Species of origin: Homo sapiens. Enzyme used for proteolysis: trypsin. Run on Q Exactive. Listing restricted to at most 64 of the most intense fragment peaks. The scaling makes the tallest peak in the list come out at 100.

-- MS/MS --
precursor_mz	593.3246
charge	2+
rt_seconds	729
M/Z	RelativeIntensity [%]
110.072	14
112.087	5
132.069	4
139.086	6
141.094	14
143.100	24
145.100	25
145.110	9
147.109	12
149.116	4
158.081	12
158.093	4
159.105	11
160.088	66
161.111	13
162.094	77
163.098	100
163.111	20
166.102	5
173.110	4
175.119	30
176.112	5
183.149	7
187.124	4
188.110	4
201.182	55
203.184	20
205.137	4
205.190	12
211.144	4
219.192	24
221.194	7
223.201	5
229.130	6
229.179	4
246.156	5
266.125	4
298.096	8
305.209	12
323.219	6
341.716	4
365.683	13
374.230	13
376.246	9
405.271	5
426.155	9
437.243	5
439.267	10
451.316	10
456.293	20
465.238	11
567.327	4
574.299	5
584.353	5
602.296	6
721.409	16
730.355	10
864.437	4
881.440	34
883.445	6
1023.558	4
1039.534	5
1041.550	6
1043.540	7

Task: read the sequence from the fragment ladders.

The precursor at m/z 593.3246 with charge 2+ has a neutral mass of 1184.635 Da.

With water plus a proton (19.018) as the starting point, the y ladder from the C-terminus reads:
y1 175.119: +156.101 = R
y2 246.156: +71.037 = A
y4 456.293: +210.137 = a mass that would fit L/I + P
y5 584.353: +128.060 = Q
y6 721.409: +137.056 = H
Delta (MH+ - last y): 464.23 = C(+57.02) with the terminal +304.21

b series, read from the N-terminus, starting from a proton (1.007):
b1 465.238: +464.231 = C(+57.02) with the terminal +304.21
b2 602.296: +137.058 = H
b3 730.355: +128.059 = Q

These singly charged ions give only part of the sequence: [+304.2054]-C[+57.0215]HQ(210.137 Da)AR.

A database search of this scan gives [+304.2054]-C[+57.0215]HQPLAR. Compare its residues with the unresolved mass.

210.137 Da is PL, whose residues add up to 210.137.
Calculated mass 1184.639 Da; observed 1184.635 Da.

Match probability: 0.98
Annotation:
- imm H, 110.072
- imm R-NH3, 112.087
- y1-NH3, 158.093
- y1, 175.119
- y2-NH3, 229.130
- y2, 246.156
- a1, 437.243
- y4-NH3, 439.267
- y4, 456.293
- b1, 465.238
- y5-NH3, 567.327
- a2, 574.299
- y5, 584.353
- b2, 602.296
- y6, 721.409
- b3, 730.355